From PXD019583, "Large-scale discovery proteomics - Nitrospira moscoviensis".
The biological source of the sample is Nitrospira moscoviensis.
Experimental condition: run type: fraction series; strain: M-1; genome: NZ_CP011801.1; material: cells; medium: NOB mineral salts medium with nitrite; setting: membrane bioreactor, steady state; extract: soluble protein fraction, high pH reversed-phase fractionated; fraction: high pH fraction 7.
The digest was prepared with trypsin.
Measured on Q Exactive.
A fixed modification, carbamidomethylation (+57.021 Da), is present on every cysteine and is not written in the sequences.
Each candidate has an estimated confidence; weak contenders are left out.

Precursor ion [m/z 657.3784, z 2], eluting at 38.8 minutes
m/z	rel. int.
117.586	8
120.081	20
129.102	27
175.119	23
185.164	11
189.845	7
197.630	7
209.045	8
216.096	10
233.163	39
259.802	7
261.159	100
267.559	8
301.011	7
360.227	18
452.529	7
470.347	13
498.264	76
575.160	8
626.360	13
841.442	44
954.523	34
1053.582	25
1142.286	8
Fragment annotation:
175.119 → y1 +R
498.264 → y4 +PPE
626.360 → y5 +K
841.442 → y7 +SQ
261.159 → b2 +FL
360.227 → b3 +V
233.163 → a2
216.096 → internal SQ
120.081 → immonium F
Call: FLVLSQKPPER (very high)
Monoisotopic mass: 1312.7503 Da | Mass error: -6.1 ppm | Share of listed intensity explained: 65% | Bonds covered: 6 of 10 | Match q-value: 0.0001